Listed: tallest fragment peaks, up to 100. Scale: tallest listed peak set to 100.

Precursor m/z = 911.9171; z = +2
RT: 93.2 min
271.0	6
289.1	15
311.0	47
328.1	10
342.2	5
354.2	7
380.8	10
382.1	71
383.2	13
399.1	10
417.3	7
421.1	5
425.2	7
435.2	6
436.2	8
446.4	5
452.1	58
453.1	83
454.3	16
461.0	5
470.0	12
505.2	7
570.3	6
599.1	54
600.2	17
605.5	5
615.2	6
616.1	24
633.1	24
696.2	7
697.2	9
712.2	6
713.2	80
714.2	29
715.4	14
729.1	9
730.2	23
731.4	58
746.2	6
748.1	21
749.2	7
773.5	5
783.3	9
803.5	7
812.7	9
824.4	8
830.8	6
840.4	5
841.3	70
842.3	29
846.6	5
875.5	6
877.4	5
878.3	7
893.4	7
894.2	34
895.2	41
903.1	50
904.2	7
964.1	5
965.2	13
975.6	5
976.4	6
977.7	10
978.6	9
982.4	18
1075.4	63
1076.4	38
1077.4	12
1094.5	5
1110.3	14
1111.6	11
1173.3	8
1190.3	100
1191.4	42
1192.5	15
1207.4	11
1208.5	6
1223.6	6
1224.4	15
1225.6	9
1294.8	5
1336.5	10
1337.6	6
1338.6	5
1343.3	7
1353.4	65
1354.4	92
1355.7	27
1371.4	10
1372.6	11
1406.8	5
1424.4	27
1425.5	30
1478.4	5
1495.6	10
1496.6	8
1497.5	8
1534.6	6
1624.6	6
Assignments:
| m/z | ion |
|---|---|
| 289.1 | y2 |
| 452.1 | y3 |
| 599.1 | y4 |
| 713.2 | y5 |
| 841.3 | y6 |
| 1075.4 | y8 |
| 1190.3 | y9 |
| 1353.4 | y10 |
| 1424.4 | y11 |
| 1495.6 | y12 |
| 812.7 | y13++ |
| 328.1 | b3 |
| 399.1 | b4 |
| 470.0 | b5 |
| 633.1 | b6 |
| 748.1 | b7 |
| 982.4 | b9 |
| 1110.3 | b10 |
| 1224.4 | b11 |
| 1371.4 | b12 |
| 1534.6 | b13 |
| 271.0 | y2-H2O |
| 696.2 | y5-NH3 |
| 1173.3 | y9-NH3 |
| 1336.5 | y10-NH3 |
| 1478.4 | y12-NH3 |
| 311.0 | b3-NH3 |
| 382.1 | b4-NH3 |
| 453.1 | b5-NH3 |
| 615.2 | b6-H2O |
| 616.1 | b6-NH3 |
| 730.2 | b7-H2O |
| 893.4 | b8-H2O |
| 894.2 | b8-NH3 |
| 965.2 | b9-NH3 |
| 1207.4 | b11-NH3 |
| 903.1 | p-H2O++ |
| 383.2 | b4-NH3 M+1 |
| 600.2 | y4 M+1 |
| 714.2 | y5 M+1 |
| 749.2 | b7 M+1 |
| 842.3 | y6 M+1 |
| 1076.4 | y8 M+1 |
| 1191.4 | y9 M+1 |
| 1208.5 | b11-NH3 M+1 |
| 1337.6 | y10-NH3 M+1 |
| 1425.5 | y11 M+1 |
| 1496.6 | y12 M+1 |
Best hit: QAQAAYDYAQNFYNR
Match confidence: 99%
Modified residues: none
Elemental formula: C81H111N23O26
Monoisotopic mass: 1821.8071 Da
Intensity explained: 70%
Bond coverage: 11 of 14
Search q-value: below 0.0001

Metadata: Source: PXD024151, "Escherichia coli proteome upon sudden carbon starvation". The sample was taken from Escherichia coli. The enzyme used for digestion was trypsin. The peptide ions were fragmented by CID; the mass spectrometer was LTQ Orbitrap Elite. Low-resolution MS/MS; allow 0.5 m/z on fragment masses.